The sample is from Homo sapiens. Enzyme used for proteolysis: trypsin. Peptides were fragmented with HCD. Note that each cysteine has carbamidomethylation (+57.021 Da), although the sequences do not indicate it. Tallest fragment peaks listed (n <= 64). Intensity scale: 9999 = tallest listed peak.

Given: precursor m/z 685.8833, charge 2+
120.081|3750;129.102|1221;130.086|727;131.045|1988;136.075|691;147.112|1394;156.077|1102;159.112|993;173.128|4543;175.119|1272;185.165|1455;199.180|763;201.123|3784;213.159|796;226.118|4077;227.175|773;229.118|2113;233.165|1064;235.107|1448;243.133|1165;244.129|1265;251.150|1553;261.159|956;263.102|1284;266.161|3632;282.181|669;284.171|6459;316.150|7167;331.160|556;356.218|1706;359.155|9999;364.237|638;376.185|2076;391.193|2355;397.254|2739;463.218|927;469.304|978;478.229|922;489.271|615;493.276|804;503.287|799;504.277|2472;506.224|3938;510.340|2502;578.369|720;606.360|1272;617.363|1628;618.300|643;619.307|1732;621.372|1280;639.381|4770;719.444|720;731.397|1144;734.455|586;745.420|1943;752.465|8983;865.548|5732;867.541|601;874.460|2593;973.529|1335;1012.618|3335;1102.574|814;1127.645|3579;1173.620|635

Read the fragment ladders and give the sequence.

The neutral mass is 1369.752 Da for the 2+ precursor at m/z 685.8833.

y ladder, starting at 19.018 for water plus a proton, read from the C-terminus:
y1 147.112: +128.094 = K
y2 284.171: +137.059 = H
y3 397.254: +113.083 = L/I
y4 510.340: +113.086 = L/I
y5 639.381: +129.041 = E
y6 752.465: +113.084 = L/I
y7 865.548: +113.083 = L/I
y8 1012.618: +147.070 = F
y9 1127.645: +115.027 = D
MH+ - last y ion: 243.11 = possibly D + K, or G + W, or R + S (order not shown)

With a proton (1.007) as the starting point, the b ladder from the N-terminus reads:
b1 131.045: +130.038 = S with the terminal +43.01
b2 244.129: +113.084 = L/I
b3 359.155: +115.026 = D
b4 506.224: +147.069 = F
b5 619.307: +113.083 = L/I

So the match is [+43.0058]-SLDFLIELLHK, and its mass works out to 1369.761 Da. The masses do not tell L from I, so that choice is not read from the ladders.

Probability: 99%
Fragment assignments: b3+ = 359.155, y6+ = 752.465, y2+ = 284.171, y7+ = 865.548, y5+ = 639.381, b2-H2O+ = 226.118, b4+ = 506.224, int(LD-CO) = 201.123, imm(F) = 120.081, y2-H2O+ = 266.161, y9+ = 1127.645, y8+ = 1012.618, y3+ = 397.254, y4+ = 510.340, int(LD) = 229.118, int(LDF) = 376.185, b1+ = 131.045, b5+ = 619.307, int(LIE) = 356.218, int(LH) = 251.150, int(DF-CO) = 235.107, y1+ = 147.112, int(DF) = 263.102, y5-H2O+ = 621.372, b2+ = 244.129, y1-H2O+ = 129.102, int(IE) = 243.133, int(FL-CO) = 233.165, int(LIEL) = 469.304, int(FL) = 261.159, a4+ = 478.229, int(ELLH) = 493.276, int(FLIE) = 503.287, int(LI) = 227.175, int(LI-CO) = 199.180, y1-NH3+ = 130.086, int(LLH) = 364.237, int(LDFL) = 489.271, y6-H2O+ = 734.455, a3+ = 331.160